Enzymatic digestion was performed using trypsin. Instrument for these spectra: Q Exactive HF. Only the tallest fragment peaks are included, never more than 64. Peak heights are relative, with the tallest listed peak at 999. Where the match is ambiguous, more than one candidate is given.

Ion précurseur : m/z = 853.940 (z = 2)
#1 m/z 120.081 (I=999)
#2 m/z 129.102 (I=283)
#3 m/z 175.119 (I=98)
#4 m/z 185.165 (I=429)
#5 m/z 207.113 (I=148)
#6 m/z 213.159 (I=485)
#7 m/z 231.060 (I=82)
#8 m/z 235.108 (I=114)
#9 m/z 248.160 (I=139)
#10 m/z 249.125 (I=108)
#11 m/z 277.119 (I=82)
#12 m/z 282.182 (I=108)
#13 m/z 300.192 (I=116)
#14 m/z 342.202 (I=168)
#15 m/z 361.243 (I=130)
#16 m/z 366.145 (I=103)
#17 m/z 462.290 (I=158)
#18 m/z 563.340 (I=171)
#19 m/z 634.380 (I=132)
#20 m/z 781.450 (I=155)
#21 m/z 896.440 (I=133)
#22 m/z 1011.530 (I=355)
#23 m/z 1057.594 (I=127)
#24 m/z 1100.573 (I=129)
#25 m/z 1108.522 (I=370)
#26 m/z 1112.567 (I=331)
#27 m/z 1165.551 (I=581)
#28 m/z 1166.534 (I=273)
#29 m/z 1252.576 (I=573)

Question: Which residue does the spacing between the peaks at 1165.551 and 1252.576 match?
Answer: It works out to 87.025, which fits serine (S) (residue mass 87.032).

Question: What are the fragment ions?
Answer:
ion	m/z
y1 +R	175.119
y7	896.440
y9 +PD	1108.522
y10 +G	1165.551
y11 +S	1252.576
b2 +VL	213.159
b3 +E	342.202
a2	185.165

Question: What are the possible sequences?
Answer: {"VLELSGPDNTEYTIR": "good, 90%"}

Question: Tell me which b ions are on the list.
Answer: b2 and b3.

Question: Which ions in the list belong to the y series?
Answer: y1, y7, y9, y10 and y11.